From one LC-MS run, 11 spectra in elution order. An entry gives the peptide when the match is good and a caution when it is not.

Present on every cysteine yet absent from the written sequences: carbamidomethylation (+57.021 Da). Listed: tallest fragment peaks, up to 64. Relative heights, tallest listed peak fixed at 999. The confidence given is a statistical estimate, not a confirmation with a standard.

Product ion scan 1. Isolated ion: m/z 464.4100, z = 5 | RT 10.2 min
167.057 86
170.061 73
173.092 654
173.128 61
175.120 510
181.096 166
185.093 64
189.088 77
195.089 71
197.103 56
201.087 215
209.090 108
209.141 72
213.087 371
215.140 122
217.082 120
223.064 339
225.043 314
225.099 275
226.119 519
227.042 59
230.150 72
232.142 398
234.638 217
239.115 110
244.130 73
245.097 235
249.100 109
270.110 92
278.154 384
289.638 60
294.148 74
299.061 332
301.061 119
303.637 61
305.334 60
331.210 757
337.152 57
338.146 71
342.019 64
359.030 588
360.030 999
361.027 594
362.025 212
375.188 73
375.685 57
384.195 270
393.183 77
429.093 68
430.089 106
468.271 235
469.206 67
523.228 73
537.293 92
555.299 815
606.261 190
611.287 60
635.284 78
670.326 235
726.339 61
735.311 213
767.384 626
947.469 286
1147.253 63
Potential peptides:
  AEEDKPDGQAHEPM(+15.99)PDSHVGR, 0.90
Calculated monoisotopic mass: 2317.0029 Da
Assignments: y1 +R (175.120), y2 +G (232.142), y3 +V (331.210), y4 +H (468.271), y4++ (234.638), y5 +S (555.299), y5++ (278.154), y6 +D (670.326), y7 +P (767.384), y7++ (384.195), b2 +AE (201.087), y5-H2O (537.293), y7-H2O++ (375.188), y7-NH3++ (375.685), y9-CH4SO (947.469), a2 (173.092), internal PD-CO (185.093), internal SH-CO (197.103), internal PD (213.087), internal SH (225.099), internal DK (244.130), internal PM(+15.99) (245.097), internal PDG (270.110), internal AHE (338.146), internal PDGQA (469.206), internal PDGQAH (606.261)

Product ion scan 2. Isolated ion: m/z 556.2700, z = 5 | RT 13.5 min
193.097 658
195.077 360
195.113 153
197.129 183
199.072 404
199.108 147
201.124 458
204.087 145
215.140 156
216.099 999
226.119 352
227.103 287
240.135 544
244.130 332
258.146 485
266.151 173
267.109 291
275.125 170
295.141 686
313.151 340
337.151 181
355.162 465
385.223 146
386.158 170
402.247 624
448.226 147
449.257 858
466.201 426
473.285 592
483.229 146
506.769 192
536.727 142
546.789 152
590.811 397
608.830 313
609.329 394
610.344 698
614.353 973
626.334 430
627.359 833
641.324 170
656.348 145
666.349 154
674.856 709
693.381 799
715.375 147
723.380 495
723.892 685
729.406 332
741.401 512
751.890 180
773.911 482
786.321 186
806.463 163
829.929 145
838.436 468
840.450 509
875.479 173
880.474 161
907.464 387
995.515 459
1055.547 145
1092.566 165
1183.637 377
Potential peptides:
  SQPSQPSDHHETPPAAPDRNPQNIR isolated at M+1, 0.90
Calculated monoisotopic mass: 2775.3073 Da
Assignments: y3 +NIR (402.247), y5 +PQ (627.359), y6 +N (741.401), y7++ +R (449.257), y8++ +D (506.769), y10++ +AP (590.811), y11++ +A (626.334), y12++ +P (674.856), y13++ +P (723.380), y14++ +T (773.911), y15++ +E (838.436), b2 +SQ (216.099), b3 +P (313.151), y3-NH3 (385.223), y7-NH3 (880.474), y8-NH3 (995.515), y9-NH3 (1092.566), y9-NH3++ (546.789), y12-NH3++ (666.349), y15-NH3++ (829.929), b2-NH3 (199.072), b3-H2O (295.141), internal PP (195.113), internal TP (199.108), internal QP (226.119), internal PAA (240.135), internal PPA (266.151), internal HE (267.109), internal HH (275.125), internal AAPD (355.162), internal PDRN (483.229)

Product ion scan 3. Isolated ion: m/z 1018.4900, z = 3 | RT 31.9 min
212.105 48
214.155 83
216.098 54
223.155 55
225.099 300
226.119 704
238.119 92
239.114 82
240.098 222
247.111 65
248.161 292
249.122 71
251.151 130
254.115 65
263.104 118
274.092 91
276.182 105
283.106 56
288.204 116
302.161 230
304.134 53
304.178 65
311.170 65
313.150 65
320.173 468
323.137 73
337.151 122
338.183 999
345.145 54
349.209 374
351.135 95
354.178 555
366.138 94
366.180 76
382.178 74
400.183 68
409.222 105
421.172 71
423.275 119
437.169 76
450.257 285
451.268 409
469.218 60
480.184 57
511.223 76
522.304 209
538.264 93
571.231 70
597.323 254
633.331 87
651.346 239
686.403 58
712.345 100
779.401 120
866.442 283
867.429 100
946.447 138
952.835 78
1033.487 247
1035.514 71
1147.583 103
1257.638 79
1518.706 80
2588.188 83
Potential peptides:
  ISHIAEQSPSAGSSSNPQQISSFDFTTTK isolated at M+1, 0.75
  ISHIAEQSPSAGSSSN(+0.98)PQQISSFDFTTTK, 0.05
The extra dalton could be deamidation or an isotope peak.
Assignments (top candidate): y2 +TK (248.161), y3 +T (349.209), y4 +T (450.257), y5 +F (597.323), y6 +D (712.345), y8 +SF (946.447), y9 +S (1033.487), b3 +ISH (338.183), b4 +I (451.268), b5 +A (522.304), b6 +E (651.346), b7 +Q (779.401), b8 +S (866.442), b3-H2O (320.173), b6-H2O (633.331), a4 (423.275), internal NP (212.105), internal QS (216.098), internal HI-CO (223.155), internal SH (225.099), internal PQ (226.119), internal FT (249.122), internal HI (251.151), internal FD (263.104), internal QSP (313.150), internal PQQ (354.178), internal QSPS (400.183), internal SHIA (409.222), internal SSFD (437.169), internal FDFT (511.223)

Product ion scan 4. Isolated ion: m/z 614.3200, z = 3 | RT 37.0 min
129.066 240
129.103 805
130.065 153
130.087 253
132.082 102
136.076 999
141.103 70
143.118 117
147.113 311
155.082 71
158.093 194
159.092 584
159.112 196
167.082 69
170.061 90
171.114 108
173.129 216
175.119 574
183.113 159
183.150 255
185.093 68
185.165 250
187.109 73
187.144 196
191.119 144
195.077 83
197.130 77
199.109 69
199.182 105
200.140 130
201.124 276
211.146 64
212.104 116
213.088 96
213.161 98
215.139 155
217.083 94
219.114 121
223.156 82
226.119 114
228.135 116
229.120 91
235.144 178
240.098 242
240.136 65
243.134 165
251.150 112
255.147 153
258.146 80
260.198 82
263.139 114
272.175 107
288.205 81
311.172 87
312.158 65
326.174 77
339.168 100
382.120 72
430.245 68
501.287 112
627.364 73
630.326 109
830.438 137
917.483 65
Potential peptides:
  EGEPIGTNVISIEAASPR isolated at M+1, 0.70
  EGEPIGTN(+0.98)VISIEAASPR, 0.20
The extra dalton could be deamidation or an isotope peak.
Assignments (top candidate): y1 +R (175.119), y2 +P (272.175), y4 +AS (430.245), y5 +A (501.287), y6 +E (630.326), y8 +SI (830.438), y1-NH3 (158.093), y2-NH3 (255.147)

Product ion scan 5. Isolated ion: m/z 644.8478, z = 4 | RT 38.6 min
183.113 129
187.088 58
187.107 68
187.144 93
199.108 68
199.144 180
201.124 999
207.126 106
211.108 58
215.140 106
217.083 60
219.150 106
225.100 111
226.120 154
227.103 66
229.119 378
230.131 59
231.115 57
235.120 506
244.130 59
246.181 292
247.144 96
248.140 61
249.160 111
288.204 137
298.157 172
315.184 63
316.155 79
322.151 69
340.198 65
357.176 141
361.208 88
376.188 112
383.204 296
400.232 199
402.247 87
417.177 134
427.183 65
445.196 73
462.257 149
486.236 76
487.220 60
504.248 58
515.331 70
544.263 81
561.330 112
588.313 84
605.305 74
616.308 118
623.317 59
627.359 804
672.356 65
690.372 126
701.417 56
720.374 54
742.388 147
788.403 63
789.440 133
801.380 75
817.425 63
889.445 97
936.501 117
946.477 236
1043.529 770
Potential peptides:
  VVSLTPHSVGLEWKPGFDGGLPQR, 0.90
Calculated monoisotopic mass: 2575.3547 Da
Assignments: y3 +PQR (400.232), y6 +GGL (627.359), y7 +D (742.388), y9 +GF (946.477), y10 +P (1043.529), b2 +VV (199.144), y3-NH3 (383.204), internal SVG-H2O (226.120), internal SVG (244.130), internal PHS (322.151), internal PGFD (417.177), internal GLEW (486.236)

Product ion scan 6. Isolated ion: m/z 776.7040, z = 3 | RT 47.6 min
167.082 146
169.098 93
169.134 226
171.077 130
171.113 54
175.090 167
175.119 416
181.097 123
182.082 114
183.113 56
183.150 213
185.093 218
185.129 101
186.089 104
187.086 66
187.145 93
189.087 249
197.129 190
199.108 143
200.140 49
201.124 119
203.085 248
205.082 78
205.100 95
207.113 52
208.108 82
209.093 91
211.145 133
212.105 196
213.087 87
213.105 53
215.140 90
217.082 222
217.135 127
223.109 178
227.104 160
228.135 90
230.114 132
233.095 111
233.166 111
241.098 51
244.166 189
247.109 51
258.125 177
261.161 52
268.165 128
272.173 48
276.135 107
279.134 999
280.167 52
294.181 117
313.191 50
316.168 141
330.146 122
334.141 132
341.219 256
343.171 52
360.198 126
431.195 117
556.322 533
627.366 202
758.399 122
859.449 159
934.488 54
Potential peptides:
  WALDN(+0.98)GYSPITSYTMAPVANR, 0.90
Calculated monoisotopic mass: 2327.0892 Da
Assignments: y1 +R (175.119), y3 +AN (360.198), y5 +PV (556.322), y6 +A (627.366), y7 +M (758.399), y8 +T (859.449), b2 +WA (258.125), y3-NH3 (343.171)

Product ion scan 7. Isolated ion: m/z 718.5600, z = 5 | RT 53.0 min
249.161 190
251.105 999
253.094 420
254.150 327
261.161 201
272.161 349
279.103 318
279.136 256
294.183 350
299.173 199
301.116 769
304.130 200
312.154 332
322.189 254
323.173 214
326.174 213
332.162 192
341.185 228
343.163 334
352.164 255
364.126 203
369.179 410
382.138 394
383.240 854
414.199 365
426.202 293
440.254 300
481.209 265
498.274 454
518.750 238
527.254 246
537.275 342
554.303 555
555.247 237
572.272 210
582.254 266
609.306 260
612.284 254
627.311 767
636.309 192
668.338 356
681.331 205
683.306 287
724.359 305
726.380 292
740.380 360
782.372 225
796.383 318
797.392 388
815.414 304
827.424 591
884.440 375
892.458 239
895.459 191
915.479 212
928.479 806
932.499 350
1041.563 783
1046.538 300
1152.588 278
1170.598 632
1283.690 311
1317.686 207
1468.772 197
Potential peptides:
  KPDVNWGSSTQALSYVSALDNALELTTVEDHVK isolated at M+1, 0.55
  KPDVNWGSSTQALSYVSALDN(+0.98)ALELTTVEDHVK, 0.20
  KPDVNWGSSTQ(+0.98)ALSYVSALDNALELTTVEDHVK, 0.15
Assignments (top candidate): y3 +HVK (383.240), y4 +D (498.274), y5 +E (627.311), y6 +V (726.380), y7 +T (827.424), y8 +T (928.479), y9 +L (1041.563), y10 +E (1170.598), y11 +L (1283.690), y13 +NA (1468.772), b3 +KPD (341.185), b4 +V (440.254), b5 +N (554.303), b6 +W (740.380), b7 +G (797.392), b8 +S (884.440), b12++ (636.309), y5-H2O (609.306), y10-H2O (1152.588), b3-H2O (323.173), b5-NH3 (537.275), internal SY (251.105), internal DH (253.094), internal ALS-H2O (254.150), internal ALS (272.161), internal NAL (299.173), internal DNA (301.116), internal LDN (343.163), internal DHV (352.164), internal EDH-H2O (364.126), internal EDH (382.138), internal ALDN (414.199), internal PDVN (426.202), internal VEDH (481.209), internal PDVNW (612.284)

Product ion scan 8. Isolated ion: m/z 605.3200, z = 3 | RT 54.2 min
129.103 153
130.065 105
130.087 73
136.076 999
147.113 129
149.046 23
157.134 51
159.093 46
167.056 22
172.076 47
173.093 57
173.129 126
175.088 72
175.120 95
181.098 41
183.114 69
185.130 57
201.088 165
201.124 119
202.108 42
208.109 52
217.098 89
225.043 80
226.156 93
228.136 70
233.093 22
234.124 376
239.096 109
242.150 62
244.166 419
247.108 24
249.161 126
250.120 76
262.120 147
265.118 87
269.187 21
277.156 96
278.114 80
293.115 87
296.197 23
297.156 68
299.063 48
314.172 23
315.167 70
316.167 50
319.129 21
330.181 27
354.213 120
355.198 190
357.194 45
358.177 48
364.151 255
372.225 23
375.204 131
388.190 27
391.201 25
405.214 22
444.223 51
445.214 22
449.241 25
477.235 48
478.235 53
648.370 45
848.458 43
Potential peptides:
  NFLSLN(+0.98)YLAEYLQPK, 0.95
Calculated monoisotopic mass: 1812.9298 Da
Assignments: y1 +K (147.113), y2 +P (244.166), y3 +Q (372.225), y5 +YL (648.370), y7 +AE (848.458), b2 +NF (262.120), b3 +L (375.204), y1-H2O (129.103), y1-NH3 (130.087), y2-H2O (226.156), y3-H2O (354.213), y3-NH3 (355.198), b3-H2O (357.194), b3-NH3 (358.177), b4-H2O (444.223), b4-NH3 (445.214), a2 (234.124), internal LA-CO (157.134), internal AE-CO (173.093), internal LS-CO (173.129), internal LS-H2O (183.114), internal LA (185.130), internal AE (201.088), internal LS (201.124), internal LQ (242.150), internal YL-CO (249.161), internal EY-CO (265.118), internal YL (277.156), internal EY (293.115), internal LAE (314.172), internal AEY (364.151), internal YLQ (405.214), internal YLAE (477.235), immonium Y (136.076)

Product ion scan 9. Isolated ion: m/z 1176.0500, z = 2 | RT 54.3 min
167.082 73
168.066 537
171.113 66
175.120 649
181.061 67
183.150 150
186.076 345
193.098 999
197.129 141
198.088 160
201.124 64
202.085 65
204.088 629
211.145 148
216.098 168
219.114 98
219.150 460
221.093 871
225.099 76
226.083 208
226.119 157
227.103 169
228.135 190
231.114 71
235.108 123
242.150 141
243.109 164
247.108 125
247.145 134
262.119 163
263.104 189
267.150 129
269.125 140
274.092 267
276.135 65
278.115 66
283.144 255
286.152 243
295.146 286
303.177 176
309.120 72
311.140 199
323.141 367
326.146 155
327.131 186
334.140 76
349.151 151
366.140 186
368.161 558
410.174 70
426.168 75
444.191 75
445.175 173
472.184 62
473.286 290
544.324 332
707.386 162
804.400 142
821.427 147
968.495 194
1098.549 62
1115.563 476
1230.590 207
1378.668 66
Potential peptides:
  GYFVQN(+0.98)TYFDFFNYAGLQR, 0.55
  GYFVQNTYFDFFNYAGLQR isolated at M+1, 0.25
  GYFVQ(+0.98)NTYFDFFNYAGLQR, 0.15
Assignments (top candidate): y1 +R (175.120), y2 +Q (303.177), y4 +GL (473.286), y5 +A (544.324), y6 +Y (707.386), y7 +N (821.427), y8 +F (968.495), y9 +F (1115.563), y10 +D (1230.590), b2 +GY (221.093), b3 +F (368.161), y2-NH3 (286.152), y7-NH3 (804.400), a2 (193.098), internal GL (171.113), internal FV-CO (219.150), internal VQ (228.135), internal YA (235.108), internal LQ (242.150), internal FV (247.145), internal FN (262.119), internal FD (263.104), internal FF-CO (267.150), internal NY (278.115), internal YF-CO (283.144), internal FF (295.146), internal YF (311.140), internal NYA (349.151), internal FDF (410.174), internal YFD (426.168)

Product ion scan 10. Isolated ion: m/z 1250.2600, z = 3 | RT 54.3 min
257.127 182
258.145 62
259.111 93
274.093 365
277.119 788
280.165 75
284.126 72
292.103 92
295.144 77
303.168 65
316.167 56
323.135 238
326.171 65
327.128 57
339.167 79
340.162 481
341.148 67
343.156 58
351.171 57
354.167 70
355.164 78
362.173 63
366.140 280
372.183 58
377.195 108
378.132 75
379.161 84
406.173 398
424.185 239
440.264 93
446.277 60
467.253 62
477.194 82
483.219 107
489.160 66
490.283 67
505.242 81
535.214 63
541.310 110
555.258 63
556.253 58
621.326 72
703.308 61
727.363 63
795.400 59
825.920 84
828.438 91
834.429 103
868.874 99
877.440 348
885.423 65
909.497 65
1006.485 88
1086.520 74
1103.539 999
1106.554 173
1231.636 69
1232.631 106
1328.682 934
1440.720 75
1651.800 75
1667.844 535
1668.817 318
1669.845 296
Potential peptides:
  EFFVDDFEELLEVQ(+0.98)QPDPNQPKPEGAQMLAMR, 0.30
  EFFVDDFEELLEVQQPDPNQPKPEGAQMLAMR isolated at M+1, 0.30
  EFFVDDFEELLEVQQ(+0.98)PDPNQPKPEGAQMLAMR, 0.20
Assignments (top candidate): y3 +AMR (377.195), y4 +L (490.283), y5 +M (621.326), y8 +GAQ (877.440), y9 +E (1006.485), y10 +P (1103.539), y11 +K (1231.636), y12 +P (1328.682), y15 +PNQ (1667.844), y15++ (834.429), b2 +EF (277.119), b3 +F (424.185), y10-NH3 (1086.520), y15-NH3++ (825.920), b2-H2O (259.111), b3-H2O (406.173), b4-H2O (505.242), internal GAQ (257.127), internal PEG (284.126), internal FF (295.144), internal PNQ (340.162), internal QPD (341.148), internal Q(+0.98)QP (355.164), internal FVD (362.173), internal DDF (378.132), internal PEGAQ (483.219)

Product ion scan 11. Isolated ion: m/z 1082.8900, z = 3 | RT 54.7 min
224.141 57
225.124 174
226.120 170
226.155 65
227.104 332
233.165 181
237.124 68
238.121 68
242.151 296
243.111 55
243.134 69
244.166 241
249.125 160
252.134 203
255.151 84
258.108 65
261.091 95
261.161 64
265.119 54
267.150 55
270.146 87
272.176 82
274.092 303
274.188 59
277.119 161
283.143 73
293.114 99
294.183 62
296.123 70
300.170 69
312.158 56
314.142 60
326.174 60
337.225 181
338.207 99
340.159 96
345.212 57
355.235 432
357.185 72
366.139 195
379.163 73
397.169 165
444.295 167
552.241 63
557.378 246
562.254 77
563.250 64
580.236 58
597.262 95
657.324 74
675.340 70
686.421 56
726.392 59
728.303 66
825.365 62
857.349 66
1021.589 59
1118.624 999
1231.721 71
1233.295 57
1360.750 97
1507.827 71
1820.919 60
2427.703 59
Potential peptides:
  QLLPESTPAGNQEMELFELPATYEIGIVR isolated at M+1, 0.90
Calculated monoisotopic mass: 3244.6326 Da
Assignments: y2 +VR (274.188), y4 +GI (444.295), y5 +I (557.378), y6 +E (686.421), y10 (1118.624), y12 +EL (1360.750), y13 +F (1507.827), b2 +QL (242.151), b3 +L (355.235), b2-H2O (224.141), b2-NH3 (225.124), b3-H2O (337.225), b3-NH3 (338.207), internal PAG (226.120), internal AGN (243.111), internal TPA-H2O (252.134), internal TPA (270.146), internal PATYE (562.254), internal PAGNQE (597.262), internal PATYEI (675.340)

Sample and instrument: Origin (species): Homo sapiens. Sample details: material: urinary exosomes. Protease for the digest: trypsin. Fragmentation by HCD.